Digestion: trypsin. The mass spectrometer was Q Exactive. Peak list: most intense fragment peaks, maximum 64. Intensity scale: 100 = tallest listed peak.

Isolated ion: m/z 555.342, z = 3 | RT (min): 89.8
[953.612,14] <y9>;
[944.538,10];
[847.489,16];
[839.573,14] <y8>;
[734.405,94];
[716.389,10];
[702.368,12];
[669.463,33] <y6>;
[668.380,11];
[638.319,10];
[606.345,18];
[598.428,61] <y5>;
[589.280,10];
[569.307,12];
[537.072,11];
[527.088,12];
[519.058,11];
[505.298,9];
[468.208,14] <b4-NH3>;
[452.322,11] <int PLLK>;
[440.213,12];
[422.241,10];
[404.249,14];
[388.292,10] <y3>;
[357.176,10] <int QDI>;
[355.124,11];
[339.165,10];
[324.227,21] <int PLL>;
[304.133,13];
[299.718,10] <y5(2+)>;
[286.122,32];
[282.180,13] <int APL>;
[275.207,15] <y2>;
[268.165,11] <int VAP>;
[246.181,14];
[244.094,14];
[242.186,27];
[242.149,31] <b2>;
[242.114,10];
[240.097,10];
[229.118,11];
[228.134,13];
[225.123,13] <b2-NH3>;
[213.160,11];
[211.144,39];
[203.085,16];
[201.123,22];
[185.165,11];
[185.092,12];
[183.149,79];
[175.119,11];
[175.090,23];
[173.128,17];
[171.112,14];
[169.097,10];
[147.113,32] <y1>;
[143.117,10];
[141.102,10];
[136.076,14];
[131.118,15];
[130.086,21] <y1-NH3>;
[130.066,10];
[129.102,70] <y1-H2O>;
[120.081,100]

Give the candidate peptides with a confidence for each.
IQQDILNAVAPLLKK
How sure: 99%
Probably co-isolated: VCTVIGFPLGATTSAVK, charge 3, m/z 555.31; its peaks: b2 (203.085) | y2 (246.181) | b3 (304.133) | y4 (404.249) | y5 (505.298) | y6 (606.345) | y8 (734.405) | y9 (847.489) | y10 (944.538)